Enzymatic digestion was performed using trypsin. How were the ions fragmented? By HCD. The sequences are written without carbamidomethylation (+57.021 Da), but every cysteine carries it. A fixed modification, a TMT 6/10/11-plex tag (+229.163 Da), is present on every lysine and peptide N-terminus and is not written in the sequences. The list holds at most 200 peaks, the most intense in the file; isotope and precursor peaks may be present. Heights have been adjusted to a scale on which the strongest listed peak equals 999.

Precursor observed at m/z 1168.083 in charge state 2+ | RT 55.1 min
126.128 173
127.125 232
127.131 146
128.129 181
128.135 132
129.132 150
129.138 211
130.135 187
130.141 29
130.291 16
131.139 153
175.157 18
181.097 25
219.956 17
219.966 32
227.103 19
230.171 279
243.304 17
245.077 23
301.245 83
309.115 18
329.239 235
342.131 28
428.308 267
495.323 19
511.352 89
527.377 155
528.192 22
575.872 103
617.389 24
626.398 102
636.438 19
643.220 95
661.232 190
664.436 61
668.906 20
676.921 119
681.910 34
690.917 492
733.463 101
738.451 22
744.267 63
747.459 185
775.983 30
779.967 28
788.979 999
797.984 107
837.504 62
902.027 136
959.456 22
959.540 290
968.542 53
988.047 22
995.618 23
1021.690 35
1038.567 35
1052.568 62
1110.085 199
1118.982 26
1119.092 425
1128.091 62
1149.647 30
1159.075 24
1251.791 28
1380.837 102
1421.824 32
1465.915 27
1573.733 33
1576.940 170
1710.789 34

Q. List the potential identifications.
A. VVVHKETEIT[Phospho]PEDGED - 99%

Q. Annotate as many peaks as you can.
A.
  126.128 tag reporter
  127.125 tag reporter
  127.131 tag reporter
  128.129 tag reporter
  128.135 tag reporter
  129.132 tag reporter
  129.138 tag reporter
  130.135 tag reporter
  130.141 tag reporter
  131.139 tag reporter
  227.103 int PE
  230.171 cleaved tag
  245.077 y2-H2O
  301.245 a1
  329.239 b1
  342.131 int PED
  428.308 b2
  495.323 int HK
  527.377 b3
  528.192 int PEDGE
  636.438 a4
  643.220 y6-H2O
  661.232 y6
  664.436 b4
  681.910 b8-H2O++
  690.917 b8++
  738.451 b9-H2O++
  744.267 y7-H3PO4
  747.459 b9++
  788.979 b10-H3PO4++
  837.504 b11-H3PO4++
  902.027 b12-H3PO4++
  959.540 b13-H3PO4++
  988.047 b14-H3PO4++
  1021.690 b5
  1052.568 b15-H3PO4++
  1119.092 p-H3PO4++
  1159.075 p-H2O++
  1251.791 b7
  1380.837 b8
  1573.733 y12-H3PO4
  1576.940 b10-H3PO4

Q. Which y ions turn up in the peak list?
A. y6.